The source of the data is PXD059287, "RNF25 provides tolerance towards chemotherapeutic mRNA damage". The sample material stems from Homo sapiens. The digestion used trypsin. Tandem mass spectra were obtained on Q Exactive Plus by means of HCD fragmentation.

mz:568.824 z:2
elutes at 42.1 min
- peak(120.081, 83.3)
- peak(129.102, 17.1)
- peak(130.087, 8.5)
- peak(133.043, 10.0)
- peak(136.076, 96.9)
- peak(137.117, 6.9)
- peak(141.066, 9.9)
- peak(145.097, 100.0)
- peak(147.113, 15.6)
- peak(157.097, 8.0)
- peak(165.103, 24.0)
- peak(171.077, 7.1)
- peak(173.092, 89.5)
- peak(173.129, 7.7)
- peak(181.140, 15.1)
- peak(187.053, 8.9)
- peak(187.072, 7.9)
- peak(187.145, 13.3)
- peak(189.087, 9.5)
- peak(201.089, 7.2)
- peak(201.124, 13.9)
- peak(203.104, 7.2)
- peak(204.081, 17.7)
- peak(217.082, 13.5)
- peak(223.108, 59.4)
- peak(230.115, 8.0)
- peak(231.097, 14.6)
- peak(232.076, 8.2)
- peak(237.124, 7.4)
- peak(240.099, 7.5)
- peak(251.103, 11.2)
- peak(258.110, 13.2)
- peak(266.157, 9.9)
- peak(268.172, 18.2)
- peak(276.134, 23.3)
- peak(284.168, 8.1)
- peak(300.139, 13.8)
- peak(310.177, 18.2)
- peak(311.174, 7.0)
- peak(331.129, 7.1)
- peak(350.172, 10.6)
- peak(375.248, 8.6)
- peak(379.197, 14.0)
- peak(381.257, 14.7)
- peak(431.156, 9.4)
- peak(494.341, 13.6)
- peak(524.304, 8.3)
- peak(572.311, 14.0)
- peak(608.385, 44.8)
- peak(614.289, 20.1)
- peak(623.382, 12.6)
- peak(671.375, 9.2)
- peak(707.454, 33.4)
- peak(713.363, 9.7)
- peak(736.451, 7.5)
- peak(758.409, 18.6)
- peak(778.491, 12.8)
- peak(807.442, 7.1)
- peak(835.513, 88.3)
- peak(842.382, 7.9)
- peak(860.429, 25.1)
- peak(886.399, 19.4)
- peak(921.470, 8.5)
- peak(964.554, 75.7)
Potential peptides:
1. TAEGAVNLISR[+6.0201]: 99%
PTMs: a heavy SILAC label on R11; Elemental formula: C41[13C]6H83N15O17; Calculated mass: 1135.6293 Da; Share of listed intensity explained: 40%; Bonds covered: 9 of 10; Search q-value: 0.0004; Protein match: Methylenetetrahydrofolate reductase (NADPH) (MTHFR, P42898); Protein's organism: Homo sapiens; Precursor neutral mass: 1135.633 Da; Order taken from the database: T1-A2
Matched peaks:
y1	181.14
y2	268.17
y3	381.26
y4	494.34
y5	608.39
y6	707.45
y7	778.49
y8	835.51
y9	964.55
b2	173.09
a2	145.10
int(AEG-H2O)	240.10
int(AEG)	258.11